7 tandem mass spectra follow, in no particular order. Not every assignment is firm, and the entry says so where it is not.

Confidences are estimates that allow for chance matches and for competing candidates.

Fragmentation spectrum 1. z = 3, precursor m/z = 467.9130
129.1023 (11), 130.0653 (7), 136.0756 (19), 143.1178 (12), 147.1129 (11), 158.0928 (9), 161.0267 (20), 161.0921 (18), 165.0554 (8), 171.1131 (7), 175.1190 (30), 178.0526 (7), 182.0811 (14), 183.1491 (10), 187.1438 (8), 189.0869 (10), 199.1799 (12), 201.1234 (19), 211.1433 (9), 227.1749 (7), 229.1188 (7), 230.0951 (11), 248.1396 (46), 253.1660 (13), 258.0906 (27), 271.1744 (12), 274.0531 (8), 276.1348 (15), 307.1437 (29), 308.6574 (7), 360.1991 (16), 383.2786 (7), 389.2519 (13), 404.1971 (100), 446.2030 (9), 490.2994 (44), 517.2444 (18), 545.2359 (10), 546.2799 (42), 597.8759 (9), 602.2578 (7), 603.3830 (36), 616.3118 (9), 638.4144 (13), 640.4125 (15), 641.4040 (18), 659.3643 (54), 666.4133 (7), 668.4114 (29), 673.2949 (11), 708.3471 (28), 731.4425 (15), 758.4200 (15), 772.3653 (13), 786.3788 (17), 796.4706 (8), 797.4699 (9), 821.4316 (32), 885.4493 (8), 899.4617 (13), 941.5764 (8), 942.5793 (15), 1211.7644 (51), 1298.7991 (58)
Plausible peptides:
#1 VADGMAVGALLPC(+57.02)K [moderate, 75%]
#2 anything else [very low, 25%]
Annotation: {"y1-H2O": 129.1023, "a2": 143.1178, "y1": 147.1129, "b2": 171.1131, "y2": 307.1437, "y3": 404.1971, "a6": 517.2444, "b6": 545.2359, "y12 2+": 616.3118, "y7": 758.4200, "b9": 772.3653, "b10": 885.4493}

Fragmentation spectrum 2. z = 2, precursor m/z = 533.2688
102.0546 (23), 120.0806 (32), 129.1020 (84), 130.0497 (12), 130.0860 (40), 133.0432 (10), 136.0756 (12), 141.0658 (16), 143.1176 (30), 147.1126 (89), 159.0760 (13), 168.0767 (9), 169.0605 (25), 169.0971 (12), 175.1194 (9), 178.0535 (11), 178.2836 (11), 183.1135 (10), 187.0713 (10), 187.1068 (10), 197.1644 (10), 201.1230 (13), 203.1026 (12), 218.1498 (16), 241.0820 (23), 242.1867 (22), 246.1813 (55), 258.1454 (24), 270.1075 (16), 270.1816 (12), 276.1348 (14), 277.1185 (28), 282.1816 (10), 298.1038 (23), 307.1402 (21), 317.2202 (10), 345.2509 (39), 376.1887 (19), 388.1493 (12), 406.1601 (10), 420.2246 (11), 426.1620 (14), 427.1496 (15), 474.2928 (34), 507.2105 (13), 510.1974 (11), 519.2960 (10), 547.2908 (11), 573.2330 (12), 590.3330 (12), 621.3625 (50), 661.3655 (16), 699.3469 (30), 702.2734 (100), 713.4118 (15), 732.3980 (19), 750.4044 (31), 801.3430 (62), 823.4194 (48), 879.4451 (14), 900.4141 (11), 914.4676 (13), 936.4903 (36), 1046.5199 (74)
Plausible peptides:
#1 QGEEFEVVK selected as M+1 [very high, 99%]
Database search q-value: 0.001
Annotation: {"imm(E)": 102.0546, "imm(F)": 120.0806, "y1-H2O": 129.1020, "y1-NH3": 130.0860, "y1": 147.1126, "GE-CO internal": 159.0760, "b2-H2O": 168.0767, "b2-NH3": 169.0605, "GE internal": 187.0713, "y2": 246.1813, "EF internal": 277.1185, "b3-NH3": 298.1038, "y3": 345.2509, "FEV internal": 376.1887, "EEF-H2O internal": 388.1493, "EEF internal": 406.1601, "b4-H2O": 426.1620, "b4-NH3": 427.1496, "y4": 474.2928, "b5-H2O": 573.2330, "y5": 621.3625, "b6-H2O": 702.2734, "y6-H2O": 732.3980, "y6": 750.4044, "b7-H2O": 801.3430, "y7": 879.4451, "b8-H2O": 900.4141}

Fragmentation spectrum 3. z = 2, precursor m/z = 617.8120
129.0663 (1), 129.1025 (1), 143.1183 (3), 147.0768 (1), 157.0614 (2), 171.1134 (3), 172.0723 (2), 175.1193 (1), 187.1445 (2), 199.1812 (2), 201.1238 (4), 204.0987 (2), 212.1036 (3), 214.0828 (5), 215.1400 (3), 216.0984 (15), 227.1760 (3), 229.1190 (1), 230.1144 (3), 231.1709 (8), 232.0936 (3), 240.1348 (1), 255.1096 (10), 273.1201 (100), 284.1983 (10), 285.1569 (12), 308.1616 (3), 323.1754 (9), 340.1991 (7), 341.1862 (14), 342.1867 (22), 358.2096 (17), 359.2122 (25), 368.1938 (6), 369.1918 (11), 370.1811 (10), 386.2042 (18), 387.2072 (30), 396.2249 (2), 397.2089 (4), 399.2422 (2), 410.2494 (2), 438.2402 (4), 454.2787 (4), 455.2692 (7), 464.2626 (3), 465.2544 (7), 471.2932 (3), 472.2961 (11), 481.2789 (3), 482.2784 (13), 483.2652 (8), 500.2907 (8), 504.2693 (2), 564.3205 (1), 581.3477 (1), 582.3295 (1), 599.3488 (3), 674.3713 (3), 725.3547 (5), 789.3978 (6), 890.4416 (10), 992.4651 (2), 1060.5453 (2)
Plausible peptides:
#1 SSGLTN(+0.98)GILDEK [high, 85%]
#2 anything else [very low, 15%]
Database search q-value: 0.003
Annotation: {"y1-H2O": 129.1025, "a2": 147.0768, "b2-H2O": 157.0614, "a3": 204.0987, "b3-H2O": 214.0828, "b3": 232.0936, "y7-H2O 2+": 386.2042, "y4": 504.2693, "y5-H2O": 599.3488, "y6": 674.3713, "y7": 789.3978, "y8": 890.4416, "y10": 1060.5453}

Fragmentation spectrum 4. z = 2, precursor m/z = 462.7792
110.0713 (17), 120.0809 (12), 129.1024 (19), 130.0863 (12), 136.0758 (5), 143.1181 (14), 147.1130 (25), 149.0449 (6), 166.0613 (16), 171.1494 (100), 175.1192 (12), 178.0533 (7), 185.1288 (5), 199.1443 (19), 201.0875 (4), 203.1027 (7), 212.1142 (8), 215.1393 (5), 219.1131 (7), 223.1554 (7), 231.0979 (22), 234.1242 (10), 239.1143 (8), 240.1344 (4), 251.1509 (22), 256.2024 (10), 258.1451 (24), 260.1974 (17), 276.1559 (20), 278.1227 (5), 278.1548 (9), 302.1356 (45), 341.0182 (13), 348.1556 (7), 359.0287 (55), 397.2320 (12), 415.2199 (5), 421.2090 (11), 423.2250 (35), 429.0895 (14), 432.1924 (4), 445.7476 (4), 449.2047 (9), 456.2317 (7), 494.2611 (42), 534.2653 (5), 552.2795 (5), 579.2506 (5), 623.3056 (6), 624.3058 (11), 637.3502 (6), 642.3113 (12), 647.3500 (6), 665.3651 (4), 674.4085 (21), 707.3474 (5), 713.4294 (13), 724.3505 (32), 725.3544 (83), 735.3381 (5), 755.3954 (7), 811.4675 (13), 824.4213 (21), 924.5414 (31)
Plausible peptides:
#1 IHTLAELK [high, 95%]
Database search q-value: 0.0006 | Cleavage: one end was not made by the enzyme
Annotation: {"imm(H)": 110.0713, "y1-H2O": 129.1024, "y1-NH3": 130.0863, "y1": 147.1130, "a2": 223.1554, "b2": 251.1509, "y2": 260.1974, "y7-H2O 2+": 397.2320, "b6-H2O": 647.3500, "b6": 665.3651, "y6": 674.4085, "y7": 811.4675}

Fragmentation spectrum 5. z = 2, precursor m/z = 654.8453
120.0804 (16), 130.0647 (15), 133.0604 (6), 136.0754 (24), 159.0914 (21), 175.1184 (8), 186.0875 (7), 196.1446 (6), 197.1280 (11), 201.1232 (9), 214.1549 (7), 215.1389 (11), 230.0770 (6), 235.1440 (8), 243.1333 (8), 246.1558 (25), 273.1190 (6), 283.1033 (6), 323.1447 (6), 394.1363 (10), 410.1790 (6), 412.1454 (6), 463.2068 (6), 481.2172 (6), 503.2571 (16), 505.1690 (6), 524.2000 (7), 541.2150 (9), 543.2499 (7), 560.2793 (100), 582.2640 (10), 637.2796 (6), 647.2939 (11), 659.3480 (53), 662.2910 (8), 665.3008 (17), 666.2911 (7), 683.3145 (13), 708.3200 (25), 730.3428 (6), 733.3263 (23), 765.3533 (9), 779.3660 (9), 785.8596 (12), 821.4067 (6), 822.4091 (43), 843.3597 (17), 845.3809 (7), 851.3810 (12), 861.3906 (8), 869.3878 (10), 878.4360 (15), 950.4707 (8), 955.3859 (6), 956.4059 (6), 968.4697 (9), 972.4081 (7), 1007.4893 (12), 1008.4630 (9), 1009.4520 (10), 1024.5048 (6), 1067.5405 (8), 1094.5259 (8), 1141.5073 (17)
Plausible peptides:
#1 QLVFLPYADDK [moderate, 65%]
#2 anything else [very low, 35%]
Annotation: {"imm(F)": 120.0804, "imm(Y)": 136.0754, "a2": 214.1549, "y6": 708.3200, "y7": 821.4067, "y8-H2O": 950.4707, "y8": 968.4697, "y9": 1067.5405}

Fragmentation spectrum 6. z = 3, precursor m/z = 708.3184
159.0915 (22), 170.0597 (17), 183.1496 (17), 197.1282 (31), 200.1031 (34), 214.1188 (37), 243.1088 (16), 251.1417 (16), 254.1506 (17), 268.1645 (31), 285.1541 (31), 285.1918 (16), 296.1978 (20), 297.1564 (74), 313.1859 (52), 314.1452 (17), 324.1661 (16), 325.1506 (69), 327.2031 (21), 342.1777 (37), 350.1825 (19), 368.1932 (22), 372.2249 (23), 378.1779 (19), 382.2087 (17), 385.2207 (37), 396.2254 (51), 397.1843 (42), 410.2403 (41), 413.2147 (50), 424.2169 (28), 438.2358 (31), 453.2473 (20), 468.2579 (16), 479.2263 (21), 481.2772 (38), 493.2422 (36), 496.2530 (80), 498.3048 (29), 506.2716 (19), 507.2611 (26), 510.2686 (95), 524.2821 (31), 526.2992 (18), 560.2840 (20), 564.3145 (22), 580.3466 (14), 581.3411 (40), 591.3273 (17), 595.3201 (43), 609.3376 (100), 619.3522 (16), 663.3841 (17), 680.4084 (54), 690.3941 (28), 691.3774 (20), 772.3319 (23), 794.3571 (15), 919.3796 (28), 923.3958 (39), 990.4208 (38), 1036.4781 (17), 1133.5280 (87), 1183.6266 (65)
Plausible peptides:
#1 HLSDSYSEAPLEDFC(+57.02)PQK [high, 90%]
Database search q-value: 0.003 | Cleavage: one end was not made by the enzyme
Annotation: {"y3": 372.2249, "b7-H2O": 772.3319, "y6": 794.3571, "b8": 919.3796, "y7": 923.3958, "b9": 990.4208, "y8": 1036.4781, "y9": 1133.5280}

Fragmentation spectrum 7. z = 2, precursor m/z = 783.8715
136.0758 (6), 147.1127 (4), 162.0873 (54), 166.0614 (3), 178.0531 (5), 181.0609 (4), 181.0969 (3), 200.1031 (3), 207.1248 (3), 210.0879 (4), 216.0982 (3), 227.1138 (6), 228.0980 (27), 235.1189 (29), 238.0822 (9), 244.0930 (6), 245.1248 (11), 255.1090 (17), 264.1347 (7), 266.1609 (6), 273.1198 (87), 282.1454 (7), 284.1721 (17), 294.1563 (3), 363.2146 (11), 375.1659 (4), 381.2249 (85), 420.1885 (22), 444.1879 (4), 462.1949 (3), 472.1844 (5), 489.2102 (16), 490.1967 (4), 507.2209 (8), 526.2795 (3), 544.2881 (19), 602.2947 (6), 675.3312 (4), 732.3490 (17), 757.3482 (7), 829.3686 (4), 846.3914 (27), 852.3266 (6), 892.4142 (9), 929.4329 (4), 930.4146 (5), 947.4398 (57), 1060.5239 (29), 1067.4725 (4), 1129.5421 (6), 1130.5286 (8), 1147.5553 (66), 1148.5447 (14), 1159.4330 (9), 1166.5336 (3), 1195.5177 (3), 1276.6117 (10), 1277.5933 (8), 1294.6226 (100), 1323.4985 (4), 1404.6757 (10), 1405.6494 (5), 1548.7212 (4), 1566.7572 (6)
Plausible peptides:
#1 (+57.02)-SQFSLTNGMYPHK [moderate, 75%]
#2 anything else [very low, 25%]
Annotation: {"imm(Y)": 136.0758, "y1": 147.1127, "PH-CO internal": 207.1248, "TN internal": 216.0982, "PH internal": 235.1189, "a2": 245.1248, "b2-H2O": 255.1090, "y2-H2O": 266.1609, "b2": 273.1198, "y2": 284.1721, "y3-H2O": 363.2146, "y3": 381.2249, "b3": 420.1885, "b4-H2O": 489.2102, "b4-NH3": 490.1967, "b4": 507.2209, "y4-H2O": 526.2795, "y4": 544.2881, "b5-H2O": 602.2947, "y5": 675.3312, "y6": 732.3490, "y7-NH3": 829.3686, "y7": 846.3914, "b8": 892.4142, "y8-H2O": 929.4329, "y8-NH3": 930.4146, "y8": 947.4398, "y9": 1060.5239, "y10-H2O": 1129.5421, "y10-NH3": 1130.5286, "y10": 1147.5553, "y11-H2O": 1276.6117, "y11-NH3": 1277.5933, "y11": 1294.6226, "y12-H2O": 1404.6757, "y12-NH3": 1405.6494}

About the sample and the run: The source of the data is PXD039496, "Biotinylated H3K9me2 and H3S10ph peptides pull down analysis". The sample comes from Mus musculus. Mouse spermatogonial stem cells were differentiated in vitro for 48 h by co-culture with testicular somatic cells, and lysates were used for pull-down with biotinylated histone H3 peptides. Unmodified H3, H3K9me2 and H3S10ph peptide baits (three replicates each) were compared to identify modification-specific binding proteins. For digestion, trypsin was used. Note that the instrument was Orbitrap Fusion Lumos. These are deconvoluted peaks, so an ion of higher charge, the precursor included, can appear at its 1+ m/z.